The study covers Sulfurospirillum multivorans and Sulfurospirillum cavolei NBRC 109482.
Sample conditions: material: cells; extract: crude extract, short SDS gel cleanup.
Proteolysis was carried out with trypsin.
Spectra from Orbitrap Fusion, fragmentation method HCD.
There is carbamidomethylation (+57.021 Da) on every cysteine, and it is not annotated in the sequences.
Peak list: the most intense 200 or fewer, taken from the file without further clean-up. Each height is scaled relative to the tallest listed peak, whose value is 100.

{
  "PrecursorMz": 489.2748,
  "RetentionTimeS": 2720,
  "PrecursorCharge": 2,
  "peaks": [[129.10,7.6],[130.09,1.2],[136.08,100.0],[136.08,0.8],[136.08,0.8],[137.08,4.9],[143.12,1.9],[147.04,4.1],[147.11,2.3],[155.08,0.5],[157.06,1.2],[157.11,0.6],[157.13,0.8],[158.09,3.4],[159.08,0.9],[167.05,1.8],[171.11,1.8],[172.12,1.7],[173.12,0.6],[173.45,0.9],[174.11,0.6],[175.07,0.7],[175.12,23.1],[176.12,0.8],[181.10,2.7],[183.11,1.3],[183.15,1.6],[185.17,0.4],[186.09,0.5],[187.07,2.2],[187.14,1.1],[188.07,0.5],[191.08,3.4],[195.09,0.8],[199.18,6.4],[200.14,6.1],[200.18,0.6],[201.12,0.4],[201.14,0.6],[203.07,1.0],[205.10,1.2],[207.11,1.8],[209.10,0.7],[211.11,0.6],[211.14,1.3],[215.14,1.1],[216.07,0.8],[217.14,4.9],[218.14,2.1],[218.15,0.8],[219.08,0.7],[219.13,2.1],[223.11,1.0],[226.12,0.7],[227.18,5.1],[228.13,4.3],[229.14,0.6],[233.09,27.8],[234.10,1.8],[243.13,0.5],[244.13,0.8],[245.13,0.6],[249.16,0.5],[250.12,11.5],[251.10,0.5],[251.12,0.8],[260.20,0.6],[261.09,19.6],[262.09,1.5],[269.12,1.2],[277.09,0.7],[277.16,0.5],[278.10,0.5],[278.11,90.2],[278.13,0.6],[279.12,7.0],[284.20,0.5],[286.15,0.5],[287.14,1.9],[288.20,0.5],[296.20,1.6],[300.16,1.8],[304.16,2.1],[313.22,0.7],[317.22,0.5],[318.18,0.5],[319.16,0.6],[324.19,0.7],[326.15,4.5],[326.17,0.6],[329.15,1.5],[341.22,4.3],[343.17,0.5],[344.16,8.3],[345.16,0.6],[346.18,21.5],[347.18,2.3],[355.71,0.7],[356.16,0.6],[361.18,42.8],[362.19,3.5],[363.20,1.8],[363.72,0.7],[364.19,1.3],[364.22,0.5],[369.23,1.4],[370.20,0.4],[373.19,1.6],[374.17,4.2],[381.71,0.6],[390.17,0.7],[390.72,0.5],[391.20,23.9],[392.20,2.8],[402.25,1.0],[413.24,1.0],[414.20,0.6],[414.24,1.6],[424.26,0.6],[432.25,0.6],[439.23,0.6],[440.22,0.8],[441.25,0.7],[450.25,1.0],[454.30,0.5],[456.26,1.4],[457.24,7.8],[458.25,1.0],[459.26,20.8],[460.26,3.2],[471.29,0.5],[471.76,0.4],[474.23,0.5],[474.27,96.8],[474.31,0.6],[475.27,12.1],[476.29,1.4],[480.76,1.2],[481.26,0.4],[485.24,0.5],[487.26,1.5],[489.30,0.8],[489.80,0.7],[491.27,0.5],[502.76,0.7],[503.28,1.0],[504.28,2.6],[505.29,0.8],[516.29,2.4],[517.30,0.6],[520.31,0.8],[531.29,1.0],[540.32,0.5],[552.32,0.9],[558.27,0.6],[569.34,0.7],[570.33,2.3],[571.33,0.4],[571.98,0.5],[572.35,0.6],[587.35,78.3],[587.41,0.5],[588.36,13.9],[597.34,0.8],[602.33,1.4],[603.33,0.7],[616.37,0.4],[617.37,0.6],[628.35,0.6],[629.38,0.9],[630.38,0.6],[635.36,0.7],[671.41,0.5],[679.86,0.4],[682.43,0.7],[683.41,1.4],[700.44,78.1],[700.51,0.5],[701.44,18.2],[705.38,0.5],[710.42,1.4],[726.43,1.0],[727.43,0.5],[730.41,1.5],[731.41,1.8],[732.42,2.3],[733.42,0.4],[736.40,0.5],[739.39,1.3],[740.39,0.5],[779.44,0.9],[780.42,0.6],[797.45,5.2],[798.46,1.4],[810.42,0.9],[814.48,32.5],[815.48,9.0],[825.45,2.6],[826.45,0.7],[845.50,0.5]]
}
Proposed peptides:
- YNLLIGER, probability 99%
Modified residues: none; Elemental formula: C44H72N12O13; Calculated mass: 976.5342 Da; Mass error: +0.9 ppm; Cleavages seen: 7 of 7; Protein match: Cell shape-determining protein MreB (mreB1, A0AA86DYD0); Location: 205-212; Taxon: Sulfurospirillum multivorans
Ions assigned: immonium Y 136.08 | immonium Y isotope 137.08 | int IG-CO 143.12 | y1-H2O 157.11 | y1-NH3 158.09 | int GE-CO 159.08 | int IG 171.11 | y1 175.12 | y1 isotope 176.12 | int GE 187.07 | int LL-CO 199.18 | int NL-CO 200.14 | int LL-CO isotope 200.18 | int NL-CO isotope 201.14 | int LL 227.18 | int NL 228.13 | int NL isotope 229.14 | a2 250.12 | a2 isotope 251.12 | b2-NH3 261.09 | b2-NH3 isotope 262.09 | b2 278.11 | b2 isotope 279.12 | int LIG 284.20 | y2-H2O 286.15 | y2-NH3 287.14 | int IGE 300.16 | y2 304.16 | int NLL 341.22 | y3-H2O 343.17 | y3-NH3 344.16 | y3-NH3 isotope 345.16 | y3 361.18 | y3 isotope 362.19 | a3 363.20 | b3-H2O 373.19 | b3-NH3 374.17 | b3 391.20 | b3 isotope 392.20 | int LIGE 413.24 | int NLLI 454.30 | y4-H2O 456.26 | y4-NH3 457.24 | y4-NH3 isotope 458.25 | y4 474.27 | y4 isotope 475.27 | a4 476.29 | prec-NH3++ 480.76 | prec-NH3++ isotope 481.26 | b4-NH3 487.26 | b4 504.28 | b4 isotope 505.29 | y5-H2O 569.34 | y5-NH3 570.33 | y5-NH3 isotope 571.33 | y5 587.35 | y5 isotope 588.36 | b5 617.37 | y6-H2O 682.43 | y6-NH3 683.41 | y6 700.44 | y6 isotope 701.44 | y7-NH3 797.45 | y7-NH3 isotope 798.46 | y7 814.48 | y7 isotope 815.48